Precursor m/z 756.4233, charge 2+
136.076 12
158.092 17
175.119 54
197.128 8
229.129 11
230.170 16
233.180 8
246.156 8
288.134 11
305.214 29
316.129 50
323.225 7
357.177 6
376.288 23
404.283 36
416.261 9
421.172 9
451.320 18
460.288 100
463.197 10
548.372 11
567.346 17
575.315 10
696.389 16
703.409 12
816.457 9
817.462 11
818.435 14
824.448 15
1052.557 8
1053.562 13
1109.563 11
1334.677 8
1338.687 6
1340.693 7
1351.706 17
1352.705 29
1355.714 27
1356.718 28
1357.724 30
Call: [TMTpro]-VYEQLDLTAR - 99%
PTMs: a TMTpro tag on the N-terminus
Chemical formula: C61[13C]7H111N15[15N]2O21
Theoretical neutral mass: 1510.8316 Da
Precursor mass error: +0.3 ppm
Share of listed intensity explained: 51%
Cleavages seen: 8 of 9
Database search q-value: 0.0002
Source protein: Similar to paraneoplastic antigen (Predicted) (Cdr2l, A6HKM0)
Taxon: Rattus norvegicus
Order not shown by the fragments: L7-T8
Assignments: 136.076 [immonium Y], 158.092 [y1-NH3+], 175.119 [y1+], 229.129 [y2-NH3+], 246.156 [y2+], 305.214 [whole tag], 357.177 [QLD internal], 376.288 [a1+], 404.283 [b1+], 421.172 [YEQ internal], 460.288 [y4+], 567.346 [b2+], 575.315 [y5+], 696.389 [b3+], 816.457 [y7+], 824.448 [b4+], 1052.557 [b6+]

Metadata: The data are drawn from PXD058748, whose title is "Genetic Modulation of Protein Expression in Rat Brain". This one is from Rattus norvegicus. Sample details: material: whole brain. The peptides come from proteins digested with trypsin. These are HCD spectra acquired on Orbitrap Fusion.